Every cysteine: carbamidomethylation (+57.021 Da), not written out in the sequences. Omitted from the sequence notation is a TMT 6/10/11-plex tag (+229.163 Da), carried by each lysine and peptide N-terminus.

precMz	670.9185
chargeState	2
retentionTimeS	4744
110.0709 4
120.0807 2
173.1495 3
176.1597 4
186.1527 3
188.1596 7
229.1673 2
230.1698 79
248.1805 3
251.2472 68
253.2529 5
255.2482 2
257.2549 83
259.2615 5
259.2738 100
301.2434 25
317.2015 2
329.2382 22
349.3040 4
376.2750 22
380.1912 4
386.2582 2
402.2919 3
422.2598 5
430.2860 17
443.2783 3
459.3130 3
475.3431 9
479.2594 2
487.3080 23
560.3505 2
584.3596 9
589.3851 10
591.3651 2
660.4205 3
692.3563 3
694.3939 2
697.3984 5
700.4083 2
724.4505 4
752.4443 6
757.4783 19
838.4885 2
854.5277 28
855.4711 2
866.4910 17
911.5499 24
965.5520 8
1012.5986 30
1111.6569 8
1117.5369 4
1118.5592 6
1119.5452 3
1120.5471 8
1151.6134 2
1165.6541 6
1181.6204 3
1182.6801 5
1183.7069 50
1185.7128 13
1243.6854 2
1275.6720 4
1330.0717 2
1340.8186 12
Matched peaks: 376.2750 = y1 +K | 475.3431 = y2 +V | 589.3851 = y3 +N | 660.4205 = y4 +A | 757.4783 = y5 +P | 854.5277 = y6 +P | 911.5499 = y7 +G | 1012.5986 = y8 +T | 329.2382 = b1 +V | 430.2860 = b2 +T | 487.3080 = b3 +G | 584.3596 = b4 +P | 752.4443 = b6 +PA | 866.4910 = b7 +N | 965.5520 = b8 +V | 301.2434 = a1 | 402.2919 = a2 | 459.3130 = a3 | 724.4505 = a6 | 380.1912 = int PPAN | 479.2594 = int PPANV | 230.1698 = tag ion
Possible identities:
  VTGPPANVK (high)
Modifications: only the fixed ones
Molecular formula: C55[13C]8H107N13[15N]2O16
Precursor error: -0.4 ppm
Explained intensity: 45%
Backbone bonds with an ion: 8 of 8
Neutral mass: 1339.822 Da

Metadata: The sample under study is from Mytilus galloprovincialis. Proteins were cut into peptides with trypsin. Run on LTQ Orbitrap Elite.